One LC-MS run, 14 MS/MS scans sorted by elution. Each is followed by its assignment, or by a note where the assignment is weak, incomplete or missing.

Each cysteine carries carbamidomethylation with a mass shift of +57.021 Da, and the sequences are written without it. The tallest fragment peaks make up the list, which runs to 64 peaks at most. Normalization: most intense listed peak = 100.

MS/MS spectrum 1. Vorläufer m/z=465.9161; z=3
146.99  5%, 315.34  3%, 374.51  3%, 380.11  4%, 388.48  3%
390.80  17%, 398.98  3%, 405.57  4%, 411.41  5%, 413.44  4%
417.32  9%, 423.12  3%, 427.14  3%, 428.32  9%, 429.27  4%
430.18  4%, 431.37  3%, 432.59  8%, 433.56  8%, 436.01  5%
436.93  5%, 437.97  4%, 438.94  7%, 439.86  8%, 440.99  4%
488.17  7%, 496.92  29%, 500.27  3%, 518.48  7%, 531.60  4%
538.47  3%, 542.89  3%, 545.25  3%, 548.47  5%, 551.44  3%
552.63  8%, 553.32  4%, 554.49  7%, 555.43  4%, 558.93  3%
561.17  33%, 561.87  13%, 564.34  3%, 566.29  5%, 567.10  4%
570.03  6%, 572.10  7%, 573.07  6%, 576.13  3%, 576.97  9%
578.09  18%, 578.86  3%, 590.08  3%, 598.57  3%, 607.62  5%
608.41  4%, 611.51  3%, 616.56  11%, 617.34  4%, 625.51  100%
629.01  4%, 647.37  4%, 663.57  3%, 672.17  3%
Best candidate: unknown
Neutral mass: 1394.726 Da

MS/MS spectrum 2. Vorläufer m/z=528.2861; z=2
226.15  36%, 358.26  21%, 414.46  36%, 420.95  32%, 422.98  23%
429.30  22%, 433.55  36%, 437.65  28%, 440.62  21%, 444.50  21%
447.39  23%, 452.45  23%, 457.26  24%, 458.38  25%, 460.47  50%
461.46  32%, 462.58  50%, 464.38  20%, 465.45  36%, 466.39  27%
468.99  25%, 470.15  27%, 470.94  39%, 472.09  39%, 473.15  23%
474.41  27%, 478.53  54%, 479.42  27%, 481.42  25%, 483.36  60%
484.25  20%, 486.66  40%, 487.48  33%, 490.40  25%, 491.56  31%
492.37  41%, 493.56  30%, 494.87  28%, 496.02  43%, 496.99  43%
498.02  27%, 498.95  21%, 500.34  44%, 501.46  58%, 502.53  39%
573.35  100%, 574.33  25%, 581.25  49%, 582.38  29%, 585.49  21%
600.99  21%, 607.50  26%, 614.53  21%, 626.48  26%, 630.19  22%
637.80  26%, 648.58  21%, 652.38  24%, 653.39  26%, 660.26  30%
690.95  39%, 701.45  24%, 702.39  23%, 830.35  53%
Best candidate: unidentified
Neutral mass: 1054.558 Da

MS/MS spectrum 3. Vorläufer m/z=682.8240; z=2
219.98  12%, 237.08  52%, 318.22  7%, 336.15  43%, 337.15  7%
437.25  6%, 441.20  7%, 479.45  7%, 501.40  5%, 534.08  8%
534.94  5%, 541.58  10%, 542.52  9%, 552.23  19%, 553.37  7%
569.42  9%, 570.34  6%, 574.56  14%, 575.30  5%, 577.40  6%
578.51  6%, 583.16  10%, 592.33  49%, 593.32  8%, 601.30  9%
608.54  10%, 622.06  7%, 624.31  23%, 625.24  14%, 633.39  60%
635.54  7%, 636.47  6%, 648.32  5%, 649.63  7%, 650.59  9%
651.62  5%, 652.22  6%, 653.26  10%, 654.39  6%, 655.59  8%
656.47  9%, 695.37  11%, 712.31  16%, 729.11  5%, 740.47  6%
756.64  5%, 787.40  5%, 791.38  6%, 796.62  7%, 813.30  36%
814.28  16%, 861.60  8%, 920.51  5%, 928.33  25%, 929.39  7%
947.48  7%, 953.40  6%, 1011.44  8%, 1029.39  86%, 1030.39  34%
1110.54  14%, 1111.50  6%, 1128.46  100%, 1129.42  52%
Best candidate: none found
Neutral mass: 1363.633 Da

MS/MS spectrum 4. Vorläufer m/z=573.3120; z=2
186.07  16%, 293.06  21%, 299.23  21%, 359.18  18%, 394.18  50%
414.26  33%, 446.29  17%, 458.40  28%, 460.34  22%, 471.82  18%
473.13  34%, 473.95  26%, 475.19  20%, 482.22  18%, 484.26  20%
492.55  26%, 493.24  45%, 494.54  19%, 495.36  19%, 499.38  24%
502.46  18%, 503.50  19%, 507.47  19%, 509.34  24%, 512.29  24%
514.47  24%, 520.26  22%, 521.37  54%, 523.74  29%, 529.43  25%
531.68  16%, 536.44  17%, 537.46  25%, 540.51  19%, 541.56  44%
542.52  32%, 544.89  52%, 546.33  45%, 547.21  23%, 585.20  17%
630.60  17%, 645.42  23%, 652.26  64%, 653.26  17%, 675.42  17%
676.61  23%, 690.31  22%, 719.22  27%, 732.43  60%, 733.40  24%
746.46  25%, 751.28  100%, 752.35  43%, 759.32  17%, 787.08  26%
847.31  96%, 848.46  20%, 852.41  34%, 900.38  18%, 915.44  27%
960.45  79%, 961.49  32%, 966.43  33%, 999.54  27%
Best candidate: GKLDGNSDLVK, probability 0.99
Mods: none
Neutral mass: 1144.609 Da
Fragment ions: b2 = 186.07; b3 = 299.23; y3 = 359.18; b8++ = 394.18; b4 = 414.26; y10++ = 544.89; b6 = 585.20; y6 = 675.42; y7 = 732.43; y7 isotope = 733.40; y8 = 847.31; y8 isotope = 848.46; b9 = 900.38; y9 = 960.45; y9 isotope = 961.49; b10 = 999.54

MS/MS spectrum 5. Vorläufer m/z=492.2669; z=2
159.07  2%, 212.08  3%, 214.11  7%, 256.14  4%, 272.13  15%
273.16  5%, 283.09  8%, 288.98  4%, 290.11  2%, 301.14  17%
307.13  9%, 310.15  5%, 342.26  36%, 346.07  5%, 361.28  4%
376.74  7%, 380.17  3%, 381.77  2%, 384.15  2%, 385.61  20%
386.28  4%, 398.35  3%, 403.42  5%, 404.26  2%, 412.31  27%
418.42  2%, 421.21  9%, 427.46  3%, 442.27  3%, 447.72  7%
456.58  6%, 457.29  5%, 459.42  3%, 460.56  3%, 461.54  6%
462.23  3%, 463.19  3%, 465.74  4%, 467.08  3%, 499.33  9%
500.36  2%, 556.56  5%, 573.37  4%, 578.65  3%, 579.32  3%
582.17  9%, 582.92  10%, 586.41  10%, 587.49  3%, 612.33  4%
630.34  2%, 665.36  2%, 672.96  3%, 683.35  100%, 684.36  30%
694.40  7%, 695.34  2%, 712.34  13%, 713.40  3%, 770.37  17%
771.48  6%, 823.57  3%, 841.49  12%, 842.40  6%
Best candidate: not identified
Neutral mass: 982.519 Da

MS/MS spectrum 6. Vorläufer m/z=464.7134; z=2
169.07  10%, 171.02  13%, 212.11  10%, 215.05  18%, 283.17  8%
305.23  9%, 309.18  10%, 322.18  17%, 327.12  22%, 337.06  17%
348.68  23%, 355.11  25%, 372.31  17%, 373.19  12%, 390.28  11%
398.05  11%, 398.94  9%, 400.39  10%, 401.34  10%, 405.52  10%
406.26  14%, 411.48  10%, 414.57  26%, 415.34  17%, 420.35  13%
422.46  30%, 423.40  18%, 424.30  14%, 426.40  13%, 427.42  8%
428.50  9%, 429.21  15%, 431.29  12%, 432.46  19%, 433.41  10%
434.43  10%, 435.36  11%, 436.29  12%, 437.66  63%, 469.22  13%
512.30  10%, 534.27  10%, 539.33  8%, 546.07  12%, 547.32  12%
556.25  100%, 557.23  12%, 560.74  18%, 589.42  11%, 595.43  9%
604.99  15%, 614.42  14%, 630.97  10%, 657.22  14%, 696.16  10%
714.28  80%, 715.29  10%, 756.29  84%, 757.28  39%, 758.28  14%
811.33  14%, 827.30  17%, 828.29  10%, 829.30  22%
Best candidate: unknown
Neutral mass: 927.412 Da

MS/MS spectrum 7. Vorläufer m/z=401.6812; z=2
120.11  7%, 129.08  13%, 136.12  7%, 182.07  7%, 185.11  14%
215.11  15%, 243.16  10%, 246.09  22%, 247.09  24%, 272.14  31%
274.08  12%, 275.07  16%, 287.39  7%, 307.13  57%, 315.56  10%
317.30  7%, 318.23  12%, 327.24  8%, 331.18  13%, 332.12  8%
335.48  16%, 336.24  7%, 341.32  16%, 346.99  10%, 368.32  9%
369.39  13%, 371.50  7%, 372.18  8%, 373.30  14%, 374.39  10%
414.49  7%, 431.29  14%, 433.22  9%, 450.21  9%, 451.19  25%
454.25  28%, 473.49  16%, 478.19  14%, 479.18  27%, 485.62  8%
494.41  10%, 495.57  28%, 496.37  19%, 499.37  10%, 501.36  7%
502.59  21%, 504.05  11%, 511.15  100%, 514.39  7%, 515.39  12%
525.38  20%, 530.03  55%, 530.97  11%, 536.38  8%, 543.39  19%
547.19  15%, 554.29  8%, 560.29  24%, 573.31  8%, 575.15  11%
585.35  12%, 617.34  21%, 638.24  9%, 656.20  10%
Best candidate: not identified
Neutral mass: 801.348 Da

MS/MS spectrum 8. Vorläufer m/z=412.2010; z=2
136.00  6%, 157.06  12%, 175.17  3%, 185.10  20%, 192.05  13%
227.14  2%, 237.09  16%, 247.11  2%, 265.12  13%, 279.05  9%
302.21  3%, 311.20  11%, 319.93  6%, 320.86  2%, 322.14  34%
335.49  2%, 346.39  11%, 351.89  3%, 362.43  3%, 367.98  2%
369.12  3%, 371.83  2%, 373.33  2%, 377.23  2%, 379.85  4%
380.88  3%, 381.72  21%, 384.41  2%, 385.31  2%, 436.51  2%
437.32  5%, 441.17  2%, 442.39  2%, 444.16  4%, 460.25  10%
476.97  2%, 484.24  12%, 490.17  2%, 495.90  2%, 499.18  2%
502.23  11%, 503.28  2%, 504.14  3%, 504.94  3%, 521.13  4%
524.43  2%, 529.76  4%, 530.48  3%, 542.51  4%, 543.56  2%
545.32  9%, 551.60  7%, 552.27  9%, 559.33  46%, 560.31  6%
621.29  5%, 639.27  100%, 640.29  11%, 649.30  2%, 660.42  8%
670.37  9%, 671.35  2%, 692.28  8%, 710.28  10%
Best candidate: LASDDFR, probability 0.95
Mods: none
Neutral mass: 822.387 Da
Fragment ions: y1-H2O or a2 = 157.06; y1 = 175.17; b2 = 185.10; y5-H2O++ = 311.20; y2 = 322.14; b4-H2O = 369.12; y3 = 437.32; b5-H2O = 484.24; b5 = 502.23; b5 isotope = 503.28; y4 = 552.27; y5 = 639.27; y5 isotope = 640.29; b6 = 649.30; y6-H2O = 692.28; y6 = 710.28

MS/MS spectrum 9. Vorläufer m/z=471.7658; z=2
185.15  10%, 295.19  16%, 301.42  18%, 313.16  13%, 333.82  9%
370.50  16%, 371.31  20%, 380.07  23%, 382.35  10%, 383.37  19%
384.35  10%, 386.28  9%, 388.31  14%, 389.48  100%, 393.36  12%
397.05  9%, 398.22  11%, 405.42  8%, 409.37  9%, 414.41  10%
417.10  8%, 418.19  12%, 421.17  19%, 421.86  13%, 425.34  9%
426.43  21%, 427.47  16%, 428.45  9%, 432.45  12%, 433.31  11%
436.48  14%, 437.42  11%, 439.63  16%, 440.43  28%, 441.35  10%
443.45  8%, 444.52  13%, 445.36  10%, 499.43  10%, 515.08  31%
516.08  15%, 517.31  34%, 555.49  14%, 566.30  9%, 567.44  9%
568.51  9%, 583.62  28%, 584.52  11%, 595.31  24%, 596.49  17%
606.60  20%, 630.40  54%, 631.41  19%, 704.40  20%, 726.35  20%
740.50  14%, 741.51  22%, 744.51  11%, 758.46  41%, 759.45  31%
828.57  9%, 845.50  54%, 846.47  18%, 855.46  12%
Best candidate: unknown
Neutral mass: 941.517 Da

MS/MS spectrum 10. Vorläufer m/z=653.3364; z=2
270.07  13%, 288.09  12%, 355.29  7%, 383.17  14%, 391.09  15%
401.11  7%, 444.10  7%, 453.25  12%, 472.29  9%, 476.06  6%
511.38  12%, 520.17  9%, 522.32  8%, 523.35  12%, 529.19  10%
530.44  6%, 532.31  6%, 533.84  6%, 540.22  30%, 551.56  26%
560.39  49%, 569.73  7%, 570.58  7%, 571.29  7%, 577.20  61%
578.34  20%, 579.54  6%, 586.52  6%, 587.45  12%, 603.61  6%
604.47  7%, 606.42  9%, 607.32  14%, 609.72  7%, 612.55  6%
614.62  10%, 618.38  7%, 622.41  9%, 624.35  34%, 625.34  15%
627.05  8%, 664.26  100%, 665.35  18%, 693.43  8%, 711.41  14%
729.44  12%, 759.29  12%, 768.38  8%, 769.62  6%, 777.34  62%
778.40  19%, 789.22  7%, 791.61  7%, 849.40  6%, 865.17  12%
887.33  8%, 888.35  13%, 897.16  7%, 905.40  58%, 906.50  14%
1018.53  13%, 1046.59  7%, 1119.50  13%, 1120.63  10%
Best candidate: SVTLQLSGETDR, probability 0.99
Mods: none
Neutral mass: 1304.658 Da
Fragment ions: b3-H2O = 270.07; b3 = 288.09; b4-H2O = 383.17; y3 = 391.09; b4 = 401.11; y8++ = 453.25; b5-H2O = 511.38; y4 = 520.17; b5 = 529.19; y10++ = 560.39; y5 = 577.20; y5 isotope = 578.34; y11++ = 609.72; b6-H2O = 624.35; y6 = 664.26; y6 isotope = 665.35; b7-H2O = 711.41; b7 = 729.44; y7-H2O = 759.29; b8-H2O = 768.38; y7 = 777.34; y7 isotope = 778.40; y8-NH3 = 888.35; y8 = 905.40; y8 isotope = 906.50; y9 = 1018.53; y10 = 1119.50; y10 isotope = 1120.63

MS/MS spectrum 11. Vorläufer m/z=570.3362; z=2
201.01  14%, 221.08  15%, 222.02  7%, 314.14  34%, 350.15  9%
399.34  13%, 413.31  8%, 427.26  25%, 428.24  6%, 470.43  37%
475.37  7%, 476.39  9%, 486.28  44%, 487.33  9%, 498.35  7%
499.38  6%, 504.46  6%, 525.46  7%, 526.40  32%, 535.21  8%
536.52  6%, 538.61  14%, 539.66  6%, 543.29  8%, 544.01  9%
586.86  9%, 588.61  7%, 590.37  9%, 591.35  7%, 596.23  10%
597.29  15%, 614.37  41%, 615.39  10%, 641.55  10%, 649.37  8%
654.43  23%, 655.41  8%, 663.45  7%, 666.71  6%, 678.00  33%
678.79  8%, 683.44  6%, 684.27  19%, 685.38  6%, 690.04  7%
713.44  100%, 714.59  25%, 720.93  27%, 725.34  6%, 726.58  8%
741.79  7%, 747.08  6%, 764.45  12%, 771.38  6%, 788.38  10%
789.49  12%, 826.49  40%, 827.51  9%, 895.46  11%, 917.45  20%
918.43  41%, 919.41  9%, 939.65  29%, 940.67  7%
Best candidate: AELIVQPELK, probability 0.95
Mods: none
Neutral mass: 1138.658 Da
Fragment ions: b2 = 201.01; b3 = 314.14; a4 = 399.34; b4 = 427.26; b4 isotope = 428.24; y8++ = 470.43; y4 = 486.28; y4 isotope = 487.33; a5 = 498.35; b5 = 526.40; y5-NH3 = 597.29; y5 = 614.37; y5 isotope = 615.39; b6 = 654.43; b6 isotope = 655.41; y6 = 713.44; y6 isotope = 714.59; y7 = 826.49; y7 isotope = 827.51; y8 = 939.65; y8 isotope = 940.67

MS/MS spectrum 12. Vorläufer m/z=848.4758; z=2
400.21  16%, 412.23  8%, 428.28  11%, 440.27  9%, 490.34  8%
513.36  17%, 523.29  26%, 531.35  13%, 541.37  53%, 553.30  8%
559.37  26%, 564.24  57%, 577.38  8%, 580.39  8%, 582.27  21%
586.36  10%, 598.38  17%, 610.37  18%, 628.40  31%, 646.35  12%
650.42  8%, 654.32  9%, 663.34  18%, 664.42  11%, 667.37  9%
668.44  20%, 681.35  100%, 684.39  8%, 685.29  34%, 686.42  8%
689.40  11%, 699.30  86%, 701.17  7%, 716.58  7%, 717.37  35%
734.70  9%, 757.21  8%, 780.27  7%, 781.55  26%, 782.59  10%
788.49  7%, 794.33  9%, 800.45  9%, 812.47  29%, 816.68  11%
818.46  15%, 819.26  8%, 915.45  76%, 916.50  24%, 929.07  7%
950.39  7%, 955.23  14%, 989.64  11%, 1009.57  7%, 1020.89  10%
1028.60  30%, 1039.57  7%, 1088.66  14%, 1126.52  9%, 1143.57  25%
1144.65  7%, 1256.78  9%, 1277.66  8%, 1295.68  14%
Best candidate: KVVLLDIPEGTAVGER, probability 0.90
Mods: none
Neutral mass: 1694.937 Da
Fragment ions: a4 = 412.23; b4 = 440.27; y5 = 531.35; b5 = 553.30; b6-H2O = 650.42; b6 = 668.44; y13++ = 685.29; y7 = 689.40; b7 = 781.55; b7 isotope = 782.59; y8-H2O = 800.45; y8 = 818.46; y9 = 915.45; y9 isotope = 916.50; b9-H2O = 989.64; y10 = 1028.60; y11-NH3 = 1126.52; y11 = 1143.57; y11 isotope = 1144.65; y12 = 1256.78

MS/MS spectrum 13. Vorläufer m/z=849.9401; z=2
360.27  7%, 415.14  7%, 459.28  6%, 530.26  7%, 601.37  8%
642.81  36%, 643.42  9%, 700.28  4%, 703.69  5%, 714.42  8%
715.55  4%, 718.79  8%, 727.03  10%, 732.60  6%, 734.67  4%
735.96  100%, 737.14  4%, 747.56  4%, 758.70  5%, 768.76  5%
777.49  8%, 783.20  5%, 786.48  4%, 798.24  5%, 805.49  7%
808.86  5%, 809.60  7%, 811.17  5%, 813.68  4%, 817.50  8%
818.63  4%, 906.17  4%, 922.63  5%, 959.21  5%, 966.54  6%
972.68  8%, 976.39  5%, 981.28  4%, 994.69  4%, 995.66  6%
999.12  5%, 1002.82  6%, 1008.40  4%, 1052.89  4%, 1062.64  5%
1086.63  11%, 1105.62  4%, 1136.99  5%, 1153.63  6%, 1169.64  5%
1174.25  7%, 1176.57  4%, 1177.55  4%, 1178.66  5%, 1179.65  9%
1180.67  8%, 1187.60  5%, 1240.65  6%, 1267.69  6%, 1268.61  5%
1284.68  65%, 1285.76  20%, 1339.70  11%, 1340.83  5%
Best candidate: no peptide assigned
Neutral mass: 1697.866 Da

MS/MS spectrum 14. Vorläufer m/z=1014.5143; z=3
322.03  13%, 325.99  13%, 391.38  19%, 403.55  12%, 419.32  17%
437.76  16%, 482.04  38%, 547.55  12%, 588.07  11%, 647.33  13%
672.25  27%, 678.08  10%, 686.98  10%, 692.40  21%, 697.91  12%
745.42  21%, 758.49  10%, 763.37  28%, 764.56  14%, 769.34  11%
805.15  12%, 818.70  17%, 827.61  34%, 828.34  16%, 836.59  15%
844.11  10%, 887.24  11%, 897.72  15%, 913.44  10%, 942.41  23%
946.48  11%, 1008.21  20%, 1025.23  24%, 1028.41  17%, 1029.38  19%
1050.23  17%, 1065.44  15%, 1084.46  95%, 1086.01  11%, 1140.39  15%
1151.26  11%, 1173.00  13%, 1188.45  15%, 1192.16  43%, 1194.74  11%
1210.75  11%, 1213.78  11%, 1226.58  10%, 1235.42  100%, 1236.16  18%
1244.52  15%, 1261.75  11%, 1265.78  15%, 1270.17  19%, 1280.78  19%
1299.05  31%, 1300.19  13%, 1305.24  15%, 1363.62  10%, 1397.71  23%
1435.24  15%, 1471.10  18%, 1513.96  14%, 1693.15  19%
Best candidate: no peptide assigned
Neutral mass: 3040.521 Da

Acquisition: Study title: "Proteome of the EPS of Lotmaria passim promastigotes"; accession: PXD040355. Conditions of this sample: organism: Lotmaria passim; material: extracellular polymeric substances with extracellular vesicles from promastigotes; time: late-log phase; extract: 100,000 x g ultracentrifugation pellet, in-gel trypsin digest. Proteins were cut into peptides with trypsin. MS2 spectra: CID, acquired on LTQ Orbitrap Velos. Fragment tolerance: 0.5 m/z.